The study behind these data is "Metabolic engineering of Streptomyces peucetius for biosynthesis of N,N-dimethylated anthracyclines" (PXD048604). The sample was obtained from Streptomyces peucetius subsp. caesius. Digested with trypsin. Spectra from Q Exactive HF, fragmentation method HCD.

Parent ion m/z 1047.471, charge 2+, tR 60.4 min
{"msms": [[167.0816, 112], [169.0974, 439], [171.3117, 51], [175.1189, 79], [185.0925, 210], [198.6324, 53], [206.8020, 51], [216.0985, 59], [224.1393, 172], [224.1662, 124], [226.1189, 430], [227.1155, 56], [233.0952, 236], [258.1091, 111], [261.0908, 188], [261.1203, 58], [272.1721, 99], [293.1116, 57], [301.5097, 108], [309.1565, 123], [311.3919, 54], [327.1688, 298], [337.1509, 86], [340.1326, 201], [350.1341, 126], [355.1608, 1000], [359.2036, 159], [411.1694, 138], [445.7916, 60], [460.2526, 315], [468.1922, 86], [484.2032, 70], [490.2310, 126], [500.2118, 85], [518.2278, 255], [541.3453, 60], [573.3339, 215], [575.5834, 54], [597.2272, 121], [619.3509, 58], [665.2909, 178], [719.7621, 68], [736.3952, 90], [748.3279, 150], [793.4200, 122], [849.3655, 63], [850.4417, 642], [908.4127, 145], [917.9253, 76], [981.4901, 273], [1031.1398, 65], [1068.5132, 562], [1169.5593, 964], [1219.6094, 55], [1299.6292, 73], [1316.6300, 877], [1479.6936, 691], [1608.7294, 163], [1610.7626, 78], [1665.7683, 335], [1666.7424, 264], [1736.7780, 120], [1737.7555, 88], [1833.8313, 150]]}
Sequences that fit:
#1 EMPAGEYFTSMGGYLTSRP [confident]
Mods: none; Bond coverage: 16 of 18; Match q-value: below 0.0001
Identified fragments: 169.10 [int. PA], 226.12 [int. PAG], 233.10 [a(2)], 258.11 [int. AGE], 261.09 [b(2)], 272.17 [y(2)], 293.11 [int. EY], 340.13 [b(3)-H2O], 350.13 [int. GEY], 355.16 [int. PAGE], 359.20 [y(3)], 411.17 [b(4)-H2O], 460.25 [y(4)], 468.19 [b(5)-H2O], 518.23 [int. PAGEY], 573.33 [y(5)], 597.23 [b(6)-H2O], 665.29 [int. PAGEYF], 736.40 [y(6)], 793.42 [y(7)], 850.44 [y(8)], 908.41 [y(17)-H2O 2+], 981.49 [y(9)], 1068.51 [y(10)], 1169.56 [y(11)], 1316.63 [y(12)], 1479.69 [y(13)], 1608.73 [y(14)], 1665.77 [y(15)], 1736.78 [y(16)], 1833.83 [y(17)]